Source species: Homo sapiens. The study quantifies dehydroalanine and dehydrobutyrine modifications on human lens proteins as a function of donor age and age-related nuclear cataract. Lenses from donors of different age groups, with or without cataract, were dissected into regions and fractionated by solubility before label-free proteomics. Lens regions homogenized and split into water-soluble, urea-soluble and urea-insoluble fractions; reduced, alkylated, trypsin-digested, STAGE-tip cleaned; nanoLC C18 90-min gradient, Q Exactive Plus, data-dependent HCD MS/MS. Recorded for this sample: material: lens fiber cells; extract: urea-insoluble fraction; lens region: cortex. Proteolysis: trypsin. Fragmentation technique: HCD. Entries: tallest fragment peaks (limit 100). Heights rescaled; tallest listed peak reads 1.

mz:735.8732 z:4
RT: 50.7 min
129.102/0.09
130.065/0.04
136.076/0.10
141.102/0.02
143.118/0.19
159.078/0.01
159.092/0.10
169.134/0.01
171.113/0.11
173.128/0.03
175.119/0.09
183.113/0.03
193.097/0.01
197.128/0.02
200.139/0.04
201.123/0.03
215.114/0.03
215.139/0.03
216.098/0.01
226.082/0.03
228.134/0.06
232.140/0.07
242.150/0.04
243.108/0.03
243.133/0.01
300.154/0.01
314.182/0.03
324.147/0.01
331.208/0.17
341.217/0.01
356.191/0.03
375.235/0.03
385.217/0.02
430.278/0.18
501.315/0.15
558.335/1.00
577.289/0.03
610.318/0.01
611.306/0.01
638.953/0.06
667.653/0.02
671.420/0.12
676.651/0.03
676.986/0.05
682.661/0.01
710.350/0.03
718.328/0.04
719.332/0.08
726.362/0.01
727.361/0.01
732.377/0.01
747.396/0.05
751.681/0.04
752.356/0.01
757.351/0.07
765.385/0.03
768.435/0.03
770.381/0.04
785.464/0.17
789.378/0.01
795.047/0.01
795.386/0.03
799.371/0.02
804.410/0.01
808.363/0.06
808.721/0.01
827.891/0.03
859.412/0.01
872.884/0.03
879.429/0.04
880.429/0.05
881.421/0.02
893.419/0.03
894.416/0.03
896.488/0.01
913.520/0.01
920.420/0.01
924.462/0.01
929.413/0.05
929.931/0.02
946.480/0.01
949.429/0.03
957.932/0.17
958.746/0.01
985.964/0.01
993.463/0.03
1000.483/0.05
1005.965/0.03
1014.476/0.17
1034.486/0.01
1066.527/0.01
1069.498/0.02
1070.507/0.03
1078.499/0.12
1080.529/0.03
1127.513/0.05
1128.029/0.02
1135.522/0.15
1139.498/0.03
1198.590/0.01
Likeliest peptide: GLENTLHDAKHWHDMELQNLGAVVGR
Certainty: 99%
Lower-ranked matches: none close
Modified residues: none
Source protein: Phakinin (BFSP2, Q13515)
Residues: 344-369
Taxon: Homo sapiens
Precursor neutral mass: 2939.464 Da
Order taken from the database: G1-L2, N4-H7, D8-H13
What each peak is:
175.119,y1
232.140,y2
331.208,y3
430.278,y4
501.315,y5
558.335,y6
671.420,y7
785.464,y8
913.520,y9
171.113,b2
300.154,b3
765.385,b7
770.381,b13++
827.891,b14++
893.419,b15++
957.932,b16++
638.953,b16+++
1014.476,b17++
676.651,b17+++
1078.499,b18++
719.332,b18+++
1135.522,b19++
757.351,b19+++
795.047,b20+++
215.114,y2-NH3
314.182,y3-NH3
768.435,y8-NH3
896.488,y9-NH3
610.318,b6-H2O
611.306,b6-NH3
1198.590,b11-H2O
1005.965,b17-NH3++
1069.498,b18-H2O++
143.118,a2
197.128,internal-TL-H2O
200.139,internal-AK
215.139,internal-TL
216.098,internal-NT
228.134,internal-NL
242.150,internal-LQ
243.108,internal-QN
243.133,internal-LE
324.147,internal-HW
341.217,internal-LGAV
356.191,internal-LQN
159.092,W immonium
676.986,b17+++ isotope
795.386,b20+++ isotope